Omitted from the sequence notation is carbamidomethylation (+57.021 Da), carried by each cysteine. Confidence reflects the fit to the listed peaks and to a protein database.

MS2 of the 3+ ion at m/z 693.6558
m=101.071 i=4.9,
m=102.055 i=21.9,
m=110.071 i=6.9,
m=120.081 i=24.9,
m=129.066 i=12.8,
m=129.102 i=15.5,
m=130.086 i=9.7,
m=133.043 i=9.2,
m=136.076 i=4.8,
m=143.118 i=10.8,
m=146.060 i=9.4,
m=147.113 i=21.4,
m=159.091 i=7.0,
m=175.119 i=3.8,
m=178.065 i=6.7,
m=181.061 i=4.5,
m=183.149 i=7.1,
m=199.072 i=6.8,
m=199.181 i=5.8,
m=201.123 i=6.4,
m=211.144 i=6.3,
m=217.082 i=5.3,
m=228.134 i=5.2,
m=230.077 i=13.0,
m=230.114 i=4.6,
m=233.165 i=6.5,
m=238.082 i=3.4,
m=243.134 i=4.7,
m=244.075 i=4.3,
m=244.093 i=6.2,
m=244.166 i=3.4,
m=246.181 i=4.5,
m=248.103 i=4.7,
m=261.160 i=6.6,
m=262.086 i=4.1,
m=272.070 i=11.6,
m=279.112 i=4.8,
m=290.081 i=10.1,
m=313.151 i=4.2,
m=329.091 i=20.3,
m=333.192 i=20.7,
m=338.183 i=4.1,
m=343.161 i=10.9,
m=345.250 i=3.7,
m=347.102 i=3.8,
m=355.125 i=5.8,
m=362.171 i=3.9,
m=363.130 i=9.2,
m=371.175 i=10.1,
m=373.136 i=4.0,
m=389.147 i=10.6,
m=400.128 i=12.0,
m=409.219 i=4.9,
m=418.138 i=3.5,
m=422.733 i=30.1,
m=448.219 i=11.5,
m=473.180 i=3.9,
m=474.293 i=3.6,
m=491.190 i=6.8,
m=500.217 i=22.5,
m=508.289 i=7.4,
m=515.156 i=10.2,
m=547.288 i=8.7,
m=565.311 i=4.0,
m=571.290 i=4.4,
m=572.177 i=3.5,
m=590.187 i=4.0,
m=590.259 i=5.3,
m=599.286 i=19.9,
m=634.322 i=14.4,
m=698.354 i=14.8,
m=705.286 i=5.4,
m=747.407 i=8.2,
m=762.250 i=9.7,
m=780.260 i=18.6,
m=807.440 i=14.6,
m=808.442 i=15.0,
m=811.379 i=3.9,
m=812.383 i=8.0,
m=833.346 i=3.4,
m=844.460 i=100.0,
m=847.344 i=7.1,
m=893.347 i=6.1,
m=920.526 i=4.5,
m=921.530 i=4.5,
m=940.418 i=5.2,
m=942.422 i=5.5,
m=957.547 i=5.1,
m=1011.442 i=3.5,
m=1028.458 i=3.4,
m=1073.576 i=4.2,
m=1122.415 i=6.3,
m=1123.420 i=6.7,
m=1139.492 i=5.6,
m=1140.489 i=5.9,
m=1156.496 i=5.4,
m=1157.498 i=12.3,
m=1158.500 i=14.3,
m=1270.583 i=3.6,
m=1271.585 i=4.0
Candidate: ECGADGW(kyn)INDIPLCEVVK
Confidence: 0.90
Matched intensity: 53%; Bond coverage: 14 of 17; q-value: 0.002; Source protein: Complement factor H (Cfh, P06909); Protein positions: 128-145; Stretches of unproven order: E1-C2, D5-G6, N9-D10
Marked peaks: y7 at 844.460, y7++ at 422.733, internal PLCE at 500.217, a1 at 102.055, y1 at 147.113, b3-H2O at 329.091, internal PLCEV at 599.286, b7 at 780.260, y1-H2O at 129.102, internal PLCEVV at 698.354, y5 at 634.322, b4-H2O at 400.128, b2-H2O at 272.070, internal IND at 343.161, internal CEV at 389.147, b5-H2O at 515.156, b2 at 290.081, internal PLC at 371.175, y1-NH3 at 130.086, b7-H2O at 762.250, internal DGW(kyn) at 363.130, Imm-C(cam) at 133.043, y6 at 747.407, Imm-W at 159.091, b10 isotope at 1123.420, b10 at 1122.415, internal GAD at 244.093, b8 at 893.347, y8 at 957.547, y2 at 246.181, a2 at 262.086, b6 at 590.187, b3 at 347.102, y3 at 345.250, y4 at 474.293, b6-H2O at 572.177, b4 at 418.138

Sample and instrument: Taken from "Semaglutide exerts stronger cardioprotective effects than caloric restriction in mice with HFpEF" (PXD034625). The sample is from Mus musculus. Recorded for this sample: material: blood plasma. Proteolytic enzyme: trypsin. Fragmented using HCD.